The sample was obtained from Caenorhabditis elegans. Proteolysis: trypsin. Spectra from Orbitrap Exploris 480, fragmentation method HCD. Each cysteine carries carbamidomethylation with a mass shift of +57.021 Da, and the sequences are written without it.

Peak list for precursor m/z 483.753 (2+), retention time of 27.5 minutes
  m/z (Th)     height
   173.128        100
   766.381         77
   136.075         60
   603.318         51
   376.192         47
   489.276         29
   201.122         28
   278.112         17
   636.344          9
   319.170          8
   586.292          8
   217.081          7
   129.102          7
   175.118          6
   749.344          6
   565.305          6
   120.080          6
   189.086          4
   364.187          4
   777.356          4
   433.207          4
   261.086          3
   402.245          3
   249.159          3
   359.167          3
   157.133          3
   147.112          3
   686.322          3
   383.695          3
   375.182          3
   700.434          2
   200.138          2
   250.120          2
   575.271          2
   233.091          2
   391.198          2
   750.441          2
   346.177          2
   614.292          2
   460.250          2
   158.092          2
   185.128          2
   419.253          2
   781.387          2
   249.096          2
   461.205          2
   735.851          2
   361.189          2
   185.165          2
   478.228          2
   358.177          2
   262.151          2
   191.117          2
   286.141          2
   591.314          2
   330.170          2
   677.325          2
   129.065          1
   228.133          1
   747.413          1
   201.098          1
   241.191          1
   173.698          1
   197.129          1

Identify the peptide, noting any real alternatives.
SLYNLGGSR [almost certain, 99%]

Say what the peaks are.
136.08 = immonium Y, 158.09 = y1-NH3, 173.13 = a2, 175.12 = y1, 200.14 = internal NL-CO, 201.12 = b2, 228.13 = internal NL, 250.12 = internal YN-CO, 262.15 = y2, 278.11 = internal YN, 319.17 = y3, 346.18 = b3-H2O, 358.18 = y4-H2O, 359.17 = y4-NH3, 364.19 = b3, 375.18 = y7-NH3²⁺, 376.19 = y4, 383.70 = y7²⁺, 391.20 = internal LYN, 461.21 = b4-NH3, 478.23 = b4, 489.28 = y5, 586.29 = y6-NH3, 591.31 = b5, 603.32 = y6, 766.38 = y7

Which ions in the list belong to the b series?
b2, b3, b4 and b5.